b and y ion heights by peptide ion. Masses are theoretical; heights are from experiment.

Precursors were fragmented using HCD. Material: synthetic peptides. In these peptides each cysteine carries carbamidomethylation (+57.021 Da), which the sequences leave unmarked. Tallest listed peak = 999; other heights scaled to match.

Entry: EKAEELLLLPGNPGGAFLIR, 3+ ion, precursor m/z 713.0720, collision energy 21
	407.2213 ... 20 "b7++"
	415.7478 ... 290 "y8++"
	463.7633 ... 90 "b8++"
	472.7693 ... 40 "y9++"
	520.3054 ... 70 "b9++"
	548.3555 ... 20 "y4+"
	549.8063 ... 999 "y11++"
	606.3484 ... 140 "y12++"
	654.3639 ... 50 "b12++"
	662.8904 ... 10 "y13++"
	676.4141 ... 20 "y6+"
	700.3512 ... 20 "b6+"
	733.4355 ... 30 "y7+"
	795.4303 ... 10 "b16++"
	813.4352 ... 50 "b7+"
	830.4883 ... 160 "y8+"
	926.5193 ... 130 "b8+"
	944.5312 ... 10 "y9+"
	1001.5527 ... 20 "y10+"
	1039.6034 ... 210 "b9+"
	1098.6055 ... 160 "y11+"
	1307.7206 ... 30 "b12+"

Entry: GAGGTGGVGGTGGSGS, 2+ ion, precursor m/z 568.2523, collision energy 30
	106.0499 ... 719 "y1+"
	129.0659 ... 258 "b2+"
	163.0713 ... 999 "y2+"
	186.0873 ... 202 "b3+"
	243.1088 ... 236 "b4+"
	250.1034 ... 236 "y3+"
	307.1248 ... 135 "y4+"
	344.1565 ... 314 "b5+"
	364.1463 ... 303 "y5+"
	401.1779 ... 90 "b6+"
	458.1994 ... 123 "b7+"
	465.1940 ... 225 "y6+"
	522.2155 ... 247 "y7+"
	557.2678 ... 326 "b8+"
	579.2369 ... 842 "y8+"
	614.2892 ... 67 "b9+"
	671.3107 ... 67 "b10+"
	678.3053 ... 90 "y9+"
	735.3268 ... 157 "y10+"
	772.3584 ... 112 "b11+"
	792.3483 ... 180 "y11+"
	886.4013 ... 146 "b13+"
	893.3959 ... 79 "y12+"
	973.4333 ... 123 "b14+"
	1030.4548 ... 79 "b15+"

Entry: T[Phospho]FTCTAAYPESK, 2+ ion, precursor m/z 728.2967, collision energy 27
	147.1128 ... 80 "y1+"
	234.1448 ... 390 "y2+"
	329.0897 ... 80 "b2+"
	363.1874 ... 30 "y3+"
	430.1374 ... 30 "b3+"
	460.2402 ... 999 "y4+"
	513.7317 ... 10 "y9++"
	564.2555 ... 20 "y10++"
	623.3035 ... 300 "y5+"
	694.3406 ... 220 "y6+"
	765.3777 ... 240 "y7+"
	866.4254 ... 290 "y8+"
	1026.4561 ... 330 "y9+"
	1127.5038 ... 180 "y10+"
	1274.5721 ... 10 "y11+"

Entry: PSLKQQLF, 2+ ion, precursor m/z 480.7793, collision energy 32
	166.0863 ... 999 "y1+"
	185.0921 ... 430 "b2+"
	279.1703 ... 220 "y2+"
	298.1761 ... 180 "b3+"
	341.6978 ... 250 "b6++"
	398.2398 ... 260 "b7++"
	426.2711 ... 150 "b4+"
	554.3297 ... 300 "b5+"
	663.3824 ... 200 "y5+"
	682.3882 ... 689 "b6+"
	776.4665 ... 160 "y6+"
	795.4723 ... 110 "b7+"
	863.4985 ... 420 "y7+"

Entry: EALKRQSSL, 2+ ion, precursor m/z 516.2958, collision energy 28
	132.1019 ... 130 "y1+"
	201.0870 ... 539 "b2+"
	219.1339 ... 220 "y2+"
	306.1660 ... 50 "y3+"
	314.1711 ... 90 "b3+"
	359.7140 ... 180 "y6++"
	363.7165 ... 80 "b6++"
	407.2325 ... 190 "b7++"
	416.2560 ... 989 "y7++"
	434.2245 ... 40 "y4+"
	450.7485 ... 999 "b8++"
	451.7745 ... 949 "y8++"
	590.3256 ... 739 "y5+"
	598.3671 ... 110 "b5+"
	718.4206 ... 789 "y6+"
	726.4257 ... 80 "b6+"
	813.4577 ... 90 "b7+"
	831.5047 ... 470 "y7+"
	900.4897 ... 80 "b8+"
	902.5418 ... 30 "y8+"

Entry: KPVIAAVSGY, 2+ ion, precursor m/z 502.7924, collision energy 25
	182.0812 ... 969 "y1+"
	226.1550 ... 20 "b2+"
	239.1026 ... 829 "y2+"
	325.2234 ... 60 "b3+"
	326.1347 ... 609 "y3+"
	340.2287 ... 40 "b7++"
	383.7447 ... 70 "b8++"
	412.2554 ... 20 "b9++"
	425.2031 ... 60 "y4+"
	438.3075 ... 160 "b4+"
	496.2402 ... 20 "y5+"
	509.3446 ... 90 "b5+"
	567.2773 ... 40 "y6+"
	580.3817 ... 310 "b6+"
	679.4501 ... 999 "b7+"
	766.4822 ... 609 "b8+"
	823.5036 ... 539 "b9+"

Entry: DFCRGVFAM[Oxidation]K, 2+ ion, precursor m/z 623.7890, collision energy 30
	147.1128 ... 470 "y1+"
	263.1026 ... 30 "b2+"
	294.1482 ... 350 "y2+"
	365.1853 ... 200 "y3+"
	368.1658 ... 30 "b6++"
	441.7000 ... 100 "b7++"
	477.2185 ... 120 "b8++"
	512.2537 ... 120 "y4+"
	566.2755 ... 330 "y9++"
	579.2344 ... 110 "b4+"
	668.3436 ... 40 "y6+"
	735.3243 ... 350 "b6+"
	824.4447 ... 30 "y7+"
	882.3927 ... 519 "b7+"
	953.4298 ... 999 "b8+"
	984.4753 ... 50 "y8+"
	1100.4652 ... 240 "b9+"

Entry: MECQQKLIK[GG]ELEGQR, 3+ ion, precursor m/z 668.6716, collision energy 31
	175.1190 ... 140 "y1+"
	261.0904 ... 340 "b2+"
	303.1775 ... 30 "y2+"
	360.1990 ... 420 "y3+"
	403.1702 ... 40 "b6++"
	421.1210 ... 140 "b3+"
	459.7122 ... 40 "b7++"
	487.2567 ... 330 "y7++"
	489.2416 ... 529 "y4+"
	543.7988 ... 180 "y8++"
	549.1796 ... 60 "b4+"
	600.3408 ... 90 "y9++"
	602.3256 ... 529 "y5+"
	637.3232 ... 40 "b9++"
	664.3882 ... 200 "y10++"
	677.2382 ... 110 "b5+"
	701.8445 ... 50 "b10++"
	728.4175 ... 120 "y11++"
	731.3682 ... 699 "y6+"
	758.3865 ... 40 "b11++"
	792.4468 ... 140 "y12++"
	805.3331 ... 80 "b6+"
	872.4622 ... 999 "y13++"
	918.4172 ... 270 "b7+"
	936.9835 ... 400 "y14++"
	973.5061 ... 460 "y7+"
	1031.5012 ... 220 "b8+"
	1086.5902 ... 180 "y8+"
	1199.6743 ... 120 "y9+"

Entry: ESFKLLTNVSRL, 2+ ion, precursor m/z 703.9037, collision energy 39
	217.0819 ... 180 "b2+"
	288.2030 ... 40 "y2+"
	364.1503 ... 30 "b3+"
	375.2350 ... 100 "y3+"
	458.2847 ... 30 "y8++"
	474.3035 ... 70 "y4+"
	492.2453 ... 30 "b4+"
	522.3322 ... 60 "y9++"
	588.3464 ... 180 "y5+"
	605.3293 ... 110 "b5+"
	638.3564 ... 10 "b11++"
	689.3940 ... 749 "y6+"
	718.4134 ... 20 "b6+"
	802.4781 ... 999 "y7+"
	915.5622 ... 719 "y8+"
	1043.6571 ... 160 "y9+"
	1190.7256 ... 40 "y10+"

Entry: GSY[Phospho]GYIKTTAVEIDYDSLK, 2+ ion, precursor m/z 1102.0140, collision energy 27
	147.1128 ... 240 "y1+"
	260.1969 ... 290 "y2+"
	347.2289 ... 749 "y3+"
	445.1119 ... 240 "b4+"
	608.1752 ... 370 "b5+"
	625.3192 ... 839 "y5+"
	721.2593 ... 619 "b6+"
	740.3461 ... 709 "y6+"
	849.3542 ... 539 "b7+"
	853.4302 ... 430 "y7+"
	908.4724 ... 280 "y16++"
	982.4728 ... 999 "y8+"
	1029.9872 ... 420 "y17++"
	1081.5411 ... 500 "y9+"
	1152.5782 ... 559 "y10+"
	1221.5552 ... 440 "b11+"
	1253.6260 ... 599 "y11+"
	1350.5978 ... 350 "b12+"
	1354.6737 ... 929 "y12+"
	1463.6818 ... 290 "b13+"
	1482.7687 ... 959 "y13+"
	1578.7087 ... 340 "b14+"

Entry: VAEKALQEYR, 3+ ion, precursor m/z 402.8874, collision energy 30
	171.1128 ... 180 "b2+"
	175.1190 ... 659 "y1+"
	338.1823 ... 529 "y2+"
	390.2060 ... 10 "y6++"
	454.2534 ... 719 "y7++"
	467.2249 ... 340 "y3+"
	499.2875 ... 20 "b5+"
	518.7747 ... 160 "y8++"
	554.2933 ... 549 "y9++"
	595.2834 ... 500 "y4+"
	612.3715 ... 20 "b6+"
	708.3675 ... 649 "y5+"
	779.4046 ... 999 "y6+"
	907.4996 ... 230 "y7+"
	1036.5422 ... 10 "y8+"

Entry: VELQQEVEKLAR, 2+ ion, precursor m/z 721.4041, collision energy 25
	175.1190 ... 80 "y1+"
	229.1183 ... 360 "b2+"
	246.1561 ... 100 "y2+"
	342.2024 ... 110 "b3+"
	359.2401 ... 80 "y3+"
	470.2609 ... 80 "b4+"
	486.7773 ... 40 "y8++"
	487.3351 ... 150 "y4+"
	542.2877 ... 120 "b9++"
	550.8066 ... 200 "y9++"
	598.3195 ... 60 "b5+"
	598.8297 ... 40 "b10++"
	607.3486 ... 999 "y10++"
	616.3777 ... 150 "y5+"
	671.8699 ... 260 "y11++"
	715.4461 ... 180 "y6+"
	727.3621 ... 80 "b6+"
	826.4305 ... 30 "b7+"
	844.4887 ... 220 "y7+"
	955.4731 ... 40 "b8+"
	972.5472 ... 330 "y8+"
	1083.5681 ... 40 "b9+"
	1100.6058 ... 150 "y9+"
	1196.6521 ... 50 "b10+"
	1213.6899 ... 90 "y10+"
	1267.6892 ... 30 "b11+"